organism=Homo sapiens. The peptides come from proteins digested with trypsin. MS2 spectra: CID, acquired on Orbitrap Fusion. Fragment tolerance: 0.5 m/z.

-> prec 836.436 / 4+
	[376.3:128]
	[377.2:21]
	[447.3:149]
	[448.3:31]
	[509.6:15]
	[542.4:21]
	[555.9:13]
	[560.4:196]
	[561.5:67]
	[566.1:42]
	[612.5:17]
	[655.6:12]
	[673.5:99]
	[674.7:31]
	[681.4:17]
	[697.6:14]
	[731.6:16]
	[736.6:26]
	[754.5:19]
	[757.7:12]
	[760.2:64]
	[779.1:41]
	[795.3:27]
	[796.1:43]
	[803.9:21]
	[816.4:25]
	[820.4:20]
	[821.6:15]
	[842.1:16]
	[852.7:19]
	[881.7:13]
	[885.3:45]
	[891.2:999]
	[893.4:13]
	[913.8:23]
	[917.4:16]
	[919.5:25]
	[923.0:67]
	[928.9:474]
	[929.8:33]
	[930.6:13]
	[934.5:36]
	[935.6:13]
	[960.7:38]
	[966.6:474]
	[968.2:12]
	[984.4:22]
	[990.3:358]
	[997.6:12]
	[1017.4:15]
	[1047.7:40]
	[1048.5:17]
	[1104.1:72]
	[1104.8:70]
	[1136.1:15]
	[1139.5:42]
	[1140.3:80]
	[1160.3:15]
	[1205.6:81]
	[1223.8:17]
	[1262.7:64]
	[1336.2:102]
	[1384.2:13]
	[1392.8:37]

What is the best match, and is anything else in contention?
(+229.16)-QPAAVHALIDDTQNC(+57.02)DDIAMNFIIAK(+229.16)
Confidence: 99%

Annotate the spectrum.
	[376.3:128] y1+
	[377.2:21] y1+ isotope
	[447.3:149] y2+
	[448.3:31] y2+ isotope
	[509.6:15] ?
	[542.4:21] y3-H2O+
	[555.9:13] ?
	[560.4:196] y3+
	[561.5:67] y3+ isotope
	[566.1:42] b9++
	[612.5:17] ?
	[655.6:12] ?
	[673.5:99] y4+
	[674.7:31] y4+ isotope
	[681.4:17] ?
	[697.6:14] ?
	[731.6:16] ?
	[736.6:26] ?
	[754.5:19] ?
	[757.7:12] ?
	[760.2:64] ?
	[779.1:41] ?
	[795.3:27] b13++
	[796.1:43] ?
	[803.9:21] ?
	[816.4:25] b6-NH3+
	[820.4:20] ?
	[821.6:15] ?
	[842.1:16] ?
	[852.7:19] ?
	[881.7:13] ?
	[885.3:45] ?
	[891.2:999] ?
	[893.4:13] ?
	[913.8:23] ?
	[917.4:16] ?
	[919.5:25] ?
	[923.0:67] ?
	[928.9:474] ?
	[929.8:33] ?
	[930.6:13] ?
	[934.5:36] y6+
	[935.6:13] y6+ isotope
	[960.7:38] ?
	[966.6:474] ?
	[968.2:12] ?
	[984.4:22] ?
	[990.3:358] b16++
	[997.6:12] ?
	[1017.4:15] ?
	[1047.7:40] ?
	[1048.5:17] ?
	[1104.1:72] b18++
	[1104.8:70] ?
	[1136.1:15] ?
	[1139.5:42] b19++
	[1140.3:80] ?
	[1160.3:15] ?
	[1205.6:81] ?
	[1223.8:17] ?
	[1262.7:64] ?
	[1336.2:102] ?
	[1384.2:13] ?
	[1392.8:37] ?

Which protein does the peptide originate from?
Exostosin-like 2 (EXTL2, Q9UBQ6), residues 229 to 254.

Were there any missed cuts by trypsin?
No.

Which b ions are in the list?
b9, b13, b16, b18 and b19.